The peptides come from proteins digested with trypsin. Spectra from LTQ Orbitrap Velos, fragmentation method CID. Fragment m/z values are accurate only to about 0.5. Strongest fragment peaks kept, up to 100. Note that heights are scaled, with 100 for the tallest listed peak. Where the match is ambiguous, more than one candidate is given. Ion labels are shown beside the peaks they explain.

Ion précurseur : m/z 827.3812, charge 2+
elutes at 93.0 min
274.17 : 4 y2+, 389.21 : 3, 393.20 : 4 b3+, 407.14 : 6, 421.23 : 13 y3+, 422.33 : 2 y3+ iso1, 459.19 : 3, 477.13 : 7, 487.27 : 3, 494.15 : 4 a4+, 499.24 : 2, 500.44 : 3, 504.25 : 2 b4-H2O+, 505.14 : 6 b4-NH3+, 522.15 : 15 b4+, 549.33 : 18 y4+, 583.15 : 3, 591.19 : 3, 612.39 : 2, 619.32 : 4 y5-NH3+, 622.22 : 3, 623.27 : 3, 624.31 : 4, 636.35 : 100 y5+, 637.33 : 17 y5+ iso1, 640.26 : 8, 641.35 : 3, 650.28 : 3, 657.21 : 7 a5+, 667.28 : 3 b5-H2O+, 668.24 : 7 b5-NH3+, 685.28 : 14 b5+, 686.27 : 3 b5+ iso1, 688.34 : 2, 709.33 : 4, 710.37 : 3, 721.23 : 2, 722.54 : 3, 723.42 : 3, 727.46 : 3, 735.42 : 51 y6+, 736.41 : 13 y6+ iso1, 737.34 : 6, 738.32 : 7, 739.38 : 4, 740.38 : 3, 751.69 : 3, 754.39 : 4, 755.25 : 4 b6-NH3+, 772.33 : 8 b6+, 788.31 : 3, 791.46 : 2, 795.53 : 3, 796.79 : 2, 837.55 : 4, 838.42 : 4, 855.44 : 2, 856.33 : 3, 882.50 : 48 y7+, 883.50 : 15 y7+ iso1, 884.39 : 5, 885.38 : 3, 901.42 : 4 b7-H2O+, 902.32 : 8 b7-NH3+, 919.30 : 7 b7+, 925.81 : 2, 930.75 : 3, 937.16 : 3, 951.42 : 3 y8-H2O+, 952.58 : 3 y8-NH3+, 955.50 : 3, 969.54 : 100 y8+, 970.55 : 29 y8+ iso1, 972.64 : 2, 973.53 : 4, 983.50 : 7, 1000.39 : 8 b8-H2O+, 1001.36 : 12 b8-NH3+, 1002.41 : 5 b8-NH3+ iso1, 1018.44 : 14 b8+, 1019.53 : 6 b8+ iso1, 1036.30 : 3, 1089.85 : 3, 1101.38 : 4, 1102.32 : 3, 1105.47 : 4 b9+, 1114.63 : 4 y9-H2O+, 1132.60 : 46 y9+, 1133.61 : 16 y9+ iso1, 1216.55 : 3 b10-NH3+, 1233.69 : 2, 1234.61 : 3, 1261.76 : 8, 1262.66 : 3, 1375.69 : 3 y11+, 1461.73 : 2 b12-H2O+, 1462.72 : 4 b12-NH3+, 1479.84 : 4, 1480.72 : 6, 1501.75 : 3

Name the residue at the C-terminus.
Residue: arginine (R).

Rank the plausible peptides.
1) YDNEYSFVSQFVR, probability 99%

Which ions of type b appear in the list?
b3, b4, b5, b6, b7, b8 and b9.

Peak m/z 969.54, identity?
The peak at m/z 969.54 comes from y8+, that is, the last 8 residues (SFVSQFVR), charge 1+.

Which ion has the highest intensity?
The ion y5+ accounts for m/z 636.35: the last 5 residues (SQFVR), charge 1+.